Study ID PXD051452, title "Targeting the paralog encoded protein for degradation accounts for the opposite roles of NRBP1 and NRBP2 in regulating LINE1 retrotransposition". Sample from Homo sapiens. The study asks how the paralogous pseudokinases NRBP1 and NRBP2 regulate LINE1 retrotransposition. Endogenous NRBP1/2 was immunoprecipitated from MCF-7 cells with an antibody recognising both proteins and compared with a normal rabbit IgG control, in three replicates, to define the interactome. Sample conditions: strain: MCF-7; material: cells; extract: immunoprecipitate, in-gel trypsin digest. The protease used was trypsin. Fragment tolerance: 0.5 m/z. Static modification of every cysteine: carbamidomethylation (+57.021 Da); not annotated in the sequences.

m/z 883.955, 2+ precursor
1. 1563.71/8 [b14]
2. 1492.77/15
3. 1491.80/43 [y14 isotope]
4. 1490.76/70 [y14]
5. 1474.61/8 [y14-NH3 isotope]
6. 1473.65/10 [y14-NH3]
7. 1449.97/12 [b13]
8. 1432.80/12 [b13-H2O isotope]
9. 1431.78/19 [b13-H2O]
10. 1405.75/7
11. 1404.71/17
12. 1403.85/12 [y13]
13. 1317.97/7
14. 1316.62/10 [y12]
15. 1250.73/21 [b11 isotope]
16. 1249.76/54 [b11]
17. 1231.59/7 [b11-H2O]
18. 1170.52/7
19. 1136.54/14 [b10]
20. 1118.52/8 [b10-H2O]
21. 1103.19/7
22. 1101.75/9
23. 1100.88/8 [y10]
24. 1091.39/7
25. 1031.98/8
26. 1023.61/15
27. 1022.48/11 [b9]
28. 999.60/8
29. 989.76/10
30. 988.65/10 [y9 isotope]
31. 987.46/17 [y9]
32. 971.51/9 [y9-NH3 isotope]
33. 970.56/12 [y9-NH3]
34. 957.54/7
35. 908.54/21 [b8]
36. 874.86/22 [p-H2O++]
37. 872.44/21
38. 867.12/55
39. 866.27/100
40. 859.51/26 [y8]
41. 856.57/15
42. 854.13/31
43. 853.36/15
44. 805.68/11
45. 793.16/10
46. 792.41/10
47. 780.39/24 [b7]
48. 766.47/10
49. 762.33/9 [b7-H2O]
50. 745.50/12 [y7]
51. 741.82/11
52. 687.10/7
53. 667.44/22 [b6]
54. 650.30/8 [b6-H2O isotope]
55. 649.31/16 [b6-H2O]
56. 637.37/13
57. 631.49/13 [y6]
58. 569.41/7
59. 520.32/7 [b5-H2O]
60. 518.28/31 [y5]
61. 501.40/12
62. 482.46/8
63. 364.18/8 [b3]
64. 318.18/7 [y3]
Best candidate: [+26.0157]-IHSSSEIQNNISLNGK
P(correct): 90%
Mods: an acetaldehyde adduct on the N-terminus
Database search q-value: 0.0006
Protein match: Protein TANC2 (TANC2, Q9HCD6)
Position in protein: 618-633
Protein's organism: Homo sapiens
Order taken from the database: I1-H2, S5-E6, S12-L13, G15-K16